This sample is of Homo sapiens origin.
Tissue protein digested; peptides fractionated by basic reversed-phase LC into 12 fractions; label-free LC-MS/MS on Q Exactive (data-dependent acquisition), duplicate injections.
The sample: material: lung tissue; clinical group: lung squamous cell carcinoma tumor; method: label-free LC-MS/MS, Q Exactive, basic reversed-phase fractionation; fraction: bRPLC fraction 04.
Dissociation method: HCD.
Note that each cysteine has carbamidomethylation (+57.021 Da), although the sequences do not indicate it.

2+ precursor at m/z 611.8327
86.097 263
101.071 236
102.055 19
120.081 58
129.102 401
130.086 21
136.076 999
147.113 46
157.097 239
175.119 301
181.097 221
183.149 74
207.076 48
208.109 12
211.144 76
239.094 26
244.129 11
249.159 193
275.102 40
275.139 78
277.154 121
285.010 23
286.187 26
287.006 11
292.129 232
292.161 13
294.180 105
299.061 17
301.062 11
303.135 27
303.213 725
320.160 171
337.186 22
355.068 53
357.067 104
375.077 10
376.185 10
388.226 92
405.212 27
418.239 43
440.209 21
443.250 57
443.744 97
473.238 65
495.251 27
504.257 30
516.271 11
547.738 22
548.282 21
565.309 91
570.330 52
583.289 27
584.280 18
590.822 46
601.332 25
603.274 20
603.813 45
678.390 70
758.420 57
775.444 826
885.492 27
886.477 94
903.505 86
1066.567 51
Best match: (carb)-LYQPLFDKR 99%
Modifications: carbamylation on the N-terminus
Elemental formula: C57H87N15O15
Monoisotopic mass: 1221.6506 Da
Mass error: +0.2 ppm
Explained intensity: 78%
Cleavages seen: 8 of 8
Observed mass: 1221.651 Da
Residues whose order the peaks leave open: none
Peaks accounted for: 86.097: L/I immonium | 101.071: Q immonium | 120.081: F immonium | 129.102: a1 | 136.076: Y immonium | 157.097: b1 | 175.119: y1 | 183.149: int PL-CO | 211.144: int PL | 244.129: int DK | 286.187: y2-NH3 | 292.129: int YQ | 303.213: y2 | 320.160: b2 | 376.185: int LFD | 388.226: y6^2 | 418.239: y3 | 443.250: y7-H2O^2 | 443.744: y7-NH3^2 | 473.238: int PLFD | 548.282: y4-NH3 | 565.309: y4 | 601.332: int PLFDK | 678.390: y5 | 758.420: y6-NH3 | 775.444: y6 | 885.492: y7-H2O | 886.477: y7-NH3 | 903.505: y7 | 1066.567: y8